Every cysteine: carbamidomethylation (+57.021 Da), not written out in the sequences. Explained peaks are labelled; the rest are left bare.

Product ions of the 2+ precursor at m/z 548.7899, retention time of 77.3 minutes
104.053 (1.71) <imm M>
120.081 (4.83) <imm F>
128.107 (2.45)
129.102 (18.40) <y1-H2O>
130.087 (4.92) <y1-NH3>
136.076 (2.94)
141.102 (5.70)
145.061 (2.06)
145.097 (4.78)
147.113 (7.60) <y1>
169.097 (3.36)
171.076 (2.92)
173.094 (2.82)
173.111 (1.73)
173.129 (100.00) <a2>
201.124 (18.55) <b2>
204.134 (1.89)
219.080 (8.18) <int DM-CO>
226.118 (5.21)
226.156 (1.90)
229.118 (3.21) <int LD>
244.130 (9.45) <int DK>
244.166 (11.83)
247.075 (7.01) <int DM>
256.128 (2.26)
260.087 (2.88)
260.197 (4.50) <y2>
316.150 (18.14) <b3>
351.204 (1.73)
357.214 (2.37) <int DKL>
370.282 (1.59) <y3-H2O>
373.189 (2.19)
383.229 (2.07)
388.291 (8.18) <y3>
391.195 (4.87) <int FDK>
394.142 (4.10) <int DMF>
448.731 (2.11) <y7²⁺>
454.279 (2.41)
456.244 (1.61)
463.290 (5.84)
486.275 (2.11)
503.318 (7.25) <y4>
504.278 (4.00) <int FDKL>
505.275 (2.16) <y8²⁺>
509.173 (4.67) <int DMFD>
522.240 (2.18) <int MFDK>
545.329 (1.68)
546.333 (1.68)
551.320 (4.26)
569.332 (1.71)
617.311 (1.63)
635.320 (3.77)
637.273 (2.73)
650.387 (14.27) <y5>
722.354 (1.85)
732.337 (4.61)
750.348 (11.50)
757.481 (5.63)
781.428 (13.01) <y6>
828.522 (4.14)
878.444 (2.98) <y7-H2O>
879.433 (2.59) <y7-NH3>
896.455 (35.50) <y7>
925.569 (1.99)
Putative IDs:
* SLDMFDKLK (high)
Modifications: none
Calculated monoisotopic mass: 1095.5634 Da
Error: +1.7 ppm
Intensity explained: 73%
Bond coverage: 8 of 8
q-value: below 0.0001
Residues whose order the peaks leave open: none

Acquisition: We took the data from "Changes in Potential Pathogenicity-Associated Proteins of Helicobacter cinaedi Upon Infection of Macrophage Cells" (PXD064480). The specimen is from Helicobacter cinaedi CCUG 18818 = ATCC BAA-847. Proteome of Helicobacter cinaedi strain BAA-847 was profiled under standard culture conditions and after 24 h infection of M1-type macrophages derived from donor blood, to find proteins linked to pathogenicity and foam cell formation. Enzyme used for proteolysis: trypsin. The instrument was Q Exactive HF.